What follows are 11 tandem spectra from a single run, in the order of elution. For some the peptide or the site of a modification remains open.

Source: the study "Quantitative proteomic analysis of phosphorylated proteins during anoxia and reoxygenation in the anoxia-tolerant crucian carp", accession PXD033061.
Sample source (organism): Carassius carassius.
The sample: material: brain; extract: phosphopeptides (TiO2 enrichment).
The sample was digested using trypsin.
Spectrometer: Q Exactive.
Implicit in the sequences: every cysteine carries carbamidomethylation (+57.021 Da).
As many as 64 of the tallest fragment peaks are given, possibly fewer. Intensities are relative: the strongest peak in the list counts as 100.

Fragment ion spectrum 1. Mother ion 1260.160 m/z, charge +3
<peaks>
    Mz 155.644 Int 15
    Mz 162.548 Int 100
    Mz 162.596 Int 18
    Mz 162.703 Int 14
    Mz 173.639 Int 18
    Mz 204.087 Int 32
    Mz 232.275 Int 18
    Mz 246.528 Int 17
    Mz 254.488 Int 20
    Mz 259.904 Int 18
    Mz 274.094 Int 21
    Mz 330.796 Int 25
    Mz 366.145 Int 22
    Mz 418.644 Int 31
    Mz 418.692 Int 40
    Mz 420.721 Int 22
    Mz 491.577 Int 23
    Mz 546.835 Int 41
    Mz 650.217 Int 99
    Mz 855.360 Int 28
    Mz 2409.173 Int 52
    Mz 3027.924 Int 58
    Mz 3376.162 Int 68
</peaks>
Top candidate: unidentified

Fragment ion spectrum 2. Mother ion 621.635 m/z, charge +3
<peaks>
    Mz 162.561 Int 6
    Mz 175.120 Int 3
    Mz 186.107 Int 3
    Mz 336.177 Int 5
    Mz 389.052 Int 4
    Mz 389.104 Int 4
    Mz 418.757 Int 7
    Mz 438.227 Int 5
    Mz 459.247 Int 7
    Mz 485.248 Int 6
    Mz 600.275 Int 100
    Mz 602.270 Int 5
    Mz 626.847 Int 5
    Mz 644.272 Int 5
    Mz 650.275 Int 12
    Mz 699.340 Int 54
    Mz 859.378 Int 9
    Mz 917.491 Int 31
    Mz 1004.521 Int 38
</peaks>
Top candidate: no reliable match

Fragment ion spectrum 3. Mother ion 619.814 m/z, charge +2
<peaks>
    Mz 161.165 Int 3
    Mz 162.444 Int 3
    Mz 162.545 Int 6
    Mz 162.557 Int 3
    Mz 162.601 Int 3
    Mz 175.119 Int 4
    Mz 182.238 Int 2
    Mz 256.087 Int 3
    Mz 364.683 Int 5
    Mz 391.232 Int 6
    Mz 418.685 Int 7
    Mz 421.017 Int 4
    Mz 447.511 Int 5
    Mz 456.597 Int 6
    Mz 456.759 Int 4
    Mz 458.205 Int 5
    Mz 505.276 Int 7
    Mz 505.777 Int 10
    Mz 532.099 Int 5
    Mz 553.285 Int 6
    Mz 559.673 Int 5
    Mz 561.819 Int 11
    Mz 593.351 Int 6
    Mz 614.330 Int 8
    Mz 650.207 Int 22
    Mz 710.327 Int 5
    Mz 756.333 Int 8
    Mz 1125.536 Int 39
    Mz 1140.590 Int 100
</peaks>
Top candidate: none found

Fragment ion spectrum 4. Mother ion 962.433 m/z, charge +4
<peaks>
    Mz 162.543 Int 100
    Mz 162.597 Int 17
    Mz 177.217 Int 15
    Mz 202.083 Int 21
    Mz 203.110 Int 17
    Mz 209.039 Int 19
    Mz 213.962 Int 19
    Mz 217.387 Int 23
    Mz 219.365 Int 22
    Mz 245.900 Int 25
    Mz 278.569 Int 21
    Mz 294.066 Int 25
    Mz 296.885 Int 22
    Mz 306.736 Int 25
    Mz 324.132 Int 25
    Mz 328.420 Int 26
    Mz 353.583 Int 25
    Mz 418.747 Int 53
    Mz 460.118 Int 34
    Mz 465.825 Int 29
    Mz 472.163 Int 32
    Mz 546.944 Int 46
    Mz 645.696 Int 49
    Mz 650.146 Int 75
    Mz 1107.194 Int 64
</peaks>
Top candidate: no peptide assigned

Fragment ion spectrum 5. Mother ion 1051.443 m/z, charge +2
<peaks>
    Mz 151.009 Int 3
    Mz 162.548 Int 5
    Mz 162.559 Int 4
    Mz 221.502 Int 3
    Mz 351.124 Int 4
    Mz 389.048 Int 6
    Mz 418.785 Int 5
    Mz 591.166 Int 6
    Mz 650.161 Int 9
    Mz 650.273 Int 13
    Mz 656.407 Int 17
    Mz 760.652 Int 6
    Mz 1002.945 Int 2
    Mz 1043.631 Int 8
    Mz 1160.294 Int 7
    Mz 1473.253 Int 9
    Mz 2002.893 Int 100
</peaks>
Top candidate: DCES(+79.97)DQEDTGTKPASLLR
Match probability: 0.50
Close rivals: something unlisted 0.50
What each peak is: {"y(6)": 656.407, "y(10)": 1043.631, "b(9)": 1160.294}

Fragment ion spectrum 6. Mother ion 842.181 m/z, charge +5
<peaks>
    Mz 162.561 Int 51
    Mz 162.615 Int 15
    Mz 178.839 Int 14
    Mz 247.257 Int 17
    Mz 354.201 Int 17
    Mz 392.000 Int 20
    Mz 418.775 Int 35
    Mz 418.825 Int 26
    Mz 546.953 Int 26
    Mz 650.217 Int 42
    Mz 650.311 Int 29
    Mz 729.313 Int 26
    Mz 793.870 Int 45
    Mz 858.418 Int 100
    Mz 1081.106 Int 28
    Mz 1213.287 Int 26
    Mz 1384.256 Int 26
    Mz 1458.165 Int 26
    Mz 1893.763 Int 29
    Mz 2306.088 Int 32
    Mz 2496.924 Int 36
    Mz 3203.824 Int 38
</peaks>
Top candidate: no confident match

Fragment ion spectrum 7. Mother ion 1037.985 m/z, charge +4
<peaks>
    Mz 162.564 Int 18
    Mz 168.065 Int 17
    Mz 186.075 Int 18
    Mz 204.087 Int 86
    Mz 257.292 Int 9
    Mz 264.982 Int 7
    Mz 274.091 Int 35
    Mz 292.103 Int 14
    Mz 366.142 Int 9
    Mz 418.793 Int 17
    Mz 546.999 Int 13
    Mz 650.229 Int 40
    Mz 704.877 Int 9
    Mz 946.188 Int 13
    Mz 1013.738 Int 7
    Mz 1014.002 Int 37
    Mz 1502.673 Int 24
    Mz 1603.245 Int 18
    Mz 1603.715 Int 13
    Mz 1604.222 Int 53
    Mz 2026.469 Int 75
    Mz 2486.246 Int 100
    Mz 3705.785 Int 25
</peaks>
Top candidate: unassigned

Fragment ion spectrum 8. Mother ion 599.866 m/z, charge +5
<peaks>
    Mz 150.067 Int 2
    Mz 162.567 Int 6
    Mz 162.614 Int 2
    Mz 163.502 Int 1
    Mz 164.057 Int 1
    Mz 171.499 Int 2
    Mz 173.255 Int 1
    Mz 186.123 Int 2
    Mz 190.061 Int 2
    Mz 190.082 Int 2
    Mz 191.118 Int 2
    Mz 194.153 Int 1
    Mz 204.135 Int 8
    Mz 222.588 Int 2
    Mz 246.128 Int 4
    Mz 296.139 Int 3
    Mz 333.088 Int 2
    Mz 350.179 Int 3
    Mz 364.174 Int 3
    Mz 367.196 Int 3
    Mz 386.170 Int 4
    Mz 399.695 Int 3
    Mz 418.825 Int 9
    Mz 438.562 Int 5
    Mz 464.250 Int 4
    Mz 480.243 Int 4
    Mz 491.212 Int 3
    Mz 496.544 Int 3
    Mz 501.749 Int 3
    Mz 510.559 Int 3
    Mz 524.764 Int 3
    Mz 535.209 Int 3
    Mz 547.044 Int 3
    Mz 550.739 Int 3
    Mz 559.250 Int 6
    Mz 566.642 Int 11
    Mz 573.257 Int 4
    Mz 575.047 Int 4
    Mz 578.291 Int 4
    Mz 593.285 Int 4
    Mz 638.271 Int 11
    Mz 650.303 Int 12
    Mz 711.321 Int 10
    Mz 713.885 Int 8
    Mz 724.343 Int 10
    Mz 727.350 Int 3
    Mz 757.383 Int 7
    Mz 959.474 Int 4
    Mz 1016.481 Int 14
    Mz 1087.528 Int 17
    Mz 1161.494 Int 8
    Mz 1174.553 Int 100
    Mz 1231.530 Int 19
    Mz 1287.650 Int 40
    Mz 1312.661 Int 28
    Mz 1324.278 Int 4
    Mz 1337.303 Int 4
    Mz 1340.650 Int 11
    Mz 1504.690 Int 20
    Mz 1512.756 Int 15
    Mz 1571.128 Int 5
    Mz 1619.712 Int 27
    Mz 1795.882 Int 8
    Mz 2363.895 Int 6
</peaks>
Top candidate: not identified

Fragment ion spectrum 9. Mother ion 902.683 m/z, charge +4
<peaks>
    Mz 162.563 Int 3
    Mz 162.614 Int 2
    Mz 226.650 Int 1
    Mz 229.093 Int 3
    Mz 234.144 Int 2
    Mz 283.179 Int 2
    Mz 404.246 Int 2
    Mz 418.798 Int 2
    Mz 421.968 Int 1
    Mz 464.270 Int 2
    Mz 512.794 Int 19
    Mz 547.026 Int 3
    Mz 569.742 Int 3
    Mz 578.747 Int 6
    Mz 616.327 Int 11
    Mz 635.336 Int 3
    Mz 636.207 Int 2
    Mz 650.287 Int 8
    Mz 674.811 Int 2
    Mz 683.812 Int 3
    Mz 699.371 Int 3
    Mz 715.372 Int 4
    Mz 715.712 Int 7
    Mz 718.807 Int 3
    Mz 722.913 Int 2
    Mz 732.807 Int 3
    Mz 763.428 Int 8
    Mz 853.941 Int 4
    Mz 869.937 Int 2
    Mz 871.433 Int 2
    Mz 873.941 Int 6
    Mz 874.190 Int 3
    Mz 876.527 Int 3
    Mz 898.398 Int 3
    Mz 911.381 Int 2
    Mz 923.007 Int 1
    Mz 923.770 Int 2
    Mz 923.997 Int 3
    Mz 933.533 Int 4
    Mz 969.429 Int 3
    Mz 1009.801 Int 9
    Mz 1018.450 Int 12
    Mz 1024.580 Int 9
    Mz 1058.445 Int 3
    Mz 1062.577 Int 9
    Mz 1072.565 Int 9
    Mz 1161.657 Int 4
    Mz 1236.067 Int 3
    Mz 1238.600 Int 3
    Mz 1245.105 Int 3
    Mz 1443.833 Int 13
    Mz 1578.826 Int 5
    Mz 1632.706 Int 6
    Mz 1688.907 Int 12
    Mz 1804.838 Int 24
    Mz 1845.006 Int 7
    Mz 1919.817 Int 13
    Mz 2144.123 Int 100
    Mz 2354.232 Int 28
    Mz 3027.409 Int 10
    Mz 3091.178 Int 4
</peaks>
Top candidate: NNLHRPS(+79.97)STS(+79.97)PLPSDGVGSTPGKVEGISSTIVTR
Match probability: 0.35
Close rivals: NNLHRPSS(+79.97)TS(+79.97)PLPSDGVGSTPGKVEGISSTIVTR 0.30; NNLHRPSST(+79.97)S(+79.97)PLPSDGVGSTPGKVEGISSTIVTR 0.10; NNLHRPS(+79.97)S(+79.97)TSPLPSDGVGSTPGKVEGISSTIVTR 0.05; something unlisted 0.20
What each peak is (top candidate): {"b(2)": 229.093, "internal-PGK": 283.179, "b(10)-H3PO4++": 578.747, "b(5)": 635.336, "b(12)-H3PO4++": 683.812, "y(22)+++": 715.372, "y(22)+++ M+1": 715.712, "b(12)++": 732.807, "y(7)": 763.428, "y(8)": 876.527, "y(19)++": 923.007, "y(9)": 933.533, "y(10)": 1062.577, "y(22)++": 1072.565, "y(11)": 1161.657, "y(14)": 1443.833, "y(17)": 1688.907, "y(19)": 1845.006, "b(17)": 1919.817, "y(22)": 2144.123, "y(24)": 2354.232}

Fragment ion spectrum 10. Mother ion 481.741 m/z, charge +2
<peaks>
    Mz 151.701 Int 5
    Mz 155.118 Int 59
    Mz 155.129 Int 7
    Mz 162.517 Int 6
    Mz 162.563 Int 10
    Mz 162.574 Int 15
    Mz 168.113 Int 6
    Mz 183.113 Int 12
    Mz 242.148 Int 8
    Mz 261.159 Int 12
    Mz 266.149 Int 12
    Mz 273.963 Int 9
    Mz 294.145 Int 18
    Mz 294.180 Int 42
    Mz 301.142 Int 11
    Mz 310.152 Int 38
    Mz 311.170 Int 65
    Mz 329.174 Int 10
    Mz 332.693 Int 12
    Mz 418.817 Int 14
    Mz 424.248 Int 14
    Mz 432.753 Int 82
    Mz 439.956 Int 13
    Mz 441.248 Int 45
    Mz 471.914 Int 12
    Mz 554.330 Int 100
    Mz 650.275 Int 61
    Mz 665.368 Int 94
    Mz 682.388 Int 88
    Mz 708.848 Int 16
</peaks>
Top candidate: LQS(+79.97)LFFK
Match probability: 0.50
Close rivals: something unlisted 0.50
What each peak is: {"b(2)": 242.148, "y(2)": 294.180, "b(3)-H3PO4": 311.170, "b(4)-H3PO4": 424.248, "prec-H3PO4++": 432.753, "y(3)": 441.248, "y(4)": 554.330}

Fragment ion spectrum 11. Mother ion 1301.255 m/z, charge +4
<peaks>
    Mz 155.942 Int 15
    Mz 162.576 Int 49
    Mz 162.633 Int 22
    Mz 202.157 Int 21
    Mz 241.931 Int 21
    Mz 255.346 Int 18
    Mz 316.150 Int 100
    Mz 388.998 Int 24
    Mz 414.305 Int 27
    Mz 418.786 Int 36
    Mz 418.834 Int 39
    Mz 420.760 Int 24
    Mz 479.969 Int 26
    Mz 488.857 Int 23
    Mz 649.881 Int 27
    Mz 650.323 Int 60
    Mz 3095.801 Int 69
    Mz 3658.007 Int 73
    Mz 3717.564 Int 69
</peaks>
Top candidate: unidentified